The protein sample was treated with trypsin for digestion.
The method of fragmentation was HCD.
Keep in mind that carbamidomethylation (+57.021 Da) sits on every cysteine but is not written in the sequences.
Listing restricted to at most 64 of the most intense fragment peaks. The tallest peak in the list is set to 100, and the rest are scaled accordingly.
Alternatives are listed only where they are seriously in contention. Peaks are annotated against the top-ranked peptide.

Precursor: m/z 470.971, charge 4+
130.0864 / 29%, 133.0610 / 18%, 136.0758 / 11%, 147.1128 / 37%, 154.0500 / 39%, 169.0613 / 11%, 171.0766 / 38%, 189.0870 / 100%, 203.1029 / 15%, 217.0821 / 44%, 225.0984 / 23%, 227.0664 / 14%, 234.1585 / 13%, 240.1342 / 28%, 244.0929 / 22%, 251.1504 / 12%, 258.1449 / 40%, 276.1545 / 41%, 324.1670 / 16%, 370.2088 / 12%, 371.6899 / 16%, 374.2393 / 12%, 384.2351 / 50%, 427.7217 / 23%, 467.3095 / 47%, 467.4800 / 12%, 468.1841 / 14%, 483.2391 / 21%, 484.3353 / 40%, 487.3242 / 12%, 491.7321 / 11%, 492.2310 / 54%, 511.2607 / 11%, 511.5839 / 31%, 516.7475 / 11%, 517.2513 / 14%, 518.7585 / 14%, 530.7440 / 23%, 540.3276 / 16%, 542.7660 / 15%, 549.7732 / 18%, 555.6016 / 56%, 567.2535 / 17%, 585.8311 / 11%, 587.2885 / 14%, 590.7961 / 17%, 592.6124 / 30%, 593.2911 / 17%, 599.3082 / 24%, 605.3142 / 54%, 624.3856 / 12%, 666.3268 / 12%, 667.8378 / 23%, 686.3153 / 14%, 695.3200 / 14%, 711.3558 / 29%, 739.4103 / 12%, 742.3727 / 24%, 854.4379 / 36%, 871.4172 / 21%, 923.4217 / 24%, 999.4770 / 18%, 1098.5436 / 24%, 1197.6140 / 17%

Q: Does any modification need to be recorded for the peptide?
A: None.

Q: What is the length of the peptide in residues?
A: It contains 16 residues.

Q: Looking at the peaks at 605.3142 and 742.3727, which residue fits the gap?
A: The peaks are 137.0585 apart, matching histidine (H) with residue mass 137.0589.

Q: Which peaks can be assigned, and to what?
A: 147.1128 y1 +K, 276.1545 y2 +E, 203.1029 y3^2 +E, 492.2310 y4 +S, 605.3142 y5 +L, 742.3727 y6 +H, 371.6899 y6^2, 871.4172 y7 +E, 999.4770 y8 +Q, 1098.5436 y9 +V, 549.7732 y9^2, 1197.6140 y10 +V, 599.3082 y10^2, 667.8378 y11^2 +H, 711.3558 y12^2 +S, 555.6016 y14^3 +DQ, 217.0821 b2 +SE, 695.3200 b12^2, 130.0864 y1-17, 258.1449 y2-18, 491.7321 y8-17^2, 590.7961 y10-17^2, 686.3153 b12-18^2, 189.0870 a2, 225.0984 internal SH, 244.0929 internal DQ, 251.1504 internal HL, 324.1670 internal SHV, 468.1841 internal DQSH

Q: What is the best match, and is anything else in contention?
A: SEDQSHVVQEHLSEEK - secure

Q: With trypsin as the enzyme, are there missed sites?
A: Count: 0.

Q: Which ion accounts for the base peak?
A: What appears at m/z 189.0870 is a2, namely the first 2 residues (SE), charge 1+, minus CO.